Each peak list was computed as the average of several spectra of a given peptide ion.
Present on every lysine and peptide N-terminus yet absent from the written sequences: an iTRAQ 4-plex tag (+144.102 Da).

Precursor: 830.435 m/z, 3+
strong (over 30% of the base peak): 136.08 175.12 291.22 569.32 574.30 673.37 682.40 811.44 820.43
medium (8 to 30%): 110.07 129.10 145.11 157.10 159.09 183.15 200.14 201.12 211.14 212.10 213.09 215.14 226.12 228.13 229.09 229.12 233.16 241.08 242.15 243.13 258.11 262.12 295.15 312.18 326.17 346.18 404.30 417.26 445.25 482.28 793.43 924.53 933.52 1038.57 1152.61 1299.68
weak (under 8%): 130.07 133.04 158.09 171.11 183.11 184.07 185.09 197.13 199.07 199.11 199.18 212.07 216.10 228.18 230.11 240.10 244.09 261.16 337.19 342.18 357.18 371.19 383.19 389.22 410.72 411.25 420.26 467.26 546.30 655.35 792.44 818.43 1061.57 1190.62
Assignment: SNVEVFLQEFNNLEISAVHR 99%
Calculated monoisotopic mass: 2488.2832 Da
Explained intensity: 71%
Bond coverage: 18 of 19
Identified fragments: b5 at 673.37, b4 at 574.30, b6 at 820.43, y7 at 811.44, y1 at 175.12, y5 at 569.32, y6 at 682.40, b3 at 445.25, immonium H at 110.07, b7 at 933.52, intact tag at 145.11, y8 at 924.53, a3 at 417.26, b2 at 346.18, QE internal at 258.11, y10 at 1152.61, LQ internal at 242.15, y2 at 312.18, NL internal at 228.13, y9 at 1038.57, IS internal at 201.12, y2-17 at 295.15, NN internal at 229.09, LE internal at 243.13, y7-18 at 793.43, VE internal at 229.12, y4 at 482.28, y11 at 1299.68, FN internal at 262.12, NL-28 internal at 200.14, FL-28 internal at 233.16, LE-28 internal at 215.14, a6 at 792.44, a4 at 546.30, y3 at 411.25, IS-18 internal at 183.11, b9 at 1190.62, QE-28 internal at 230.11, AV internal at 171.11, b8 at 1061.57, FLQ internal at 389.22, FL internal at 261.16, QE-18 internal at 240.10, y1-17 at 158.09, LQE internal at 371.19, NLE internal at 357.18, NNL internal at 342.18, b5-18 at 655.35

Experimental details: The sample is from Plasmodium falciparum. How were the ions fragmented? By HCD.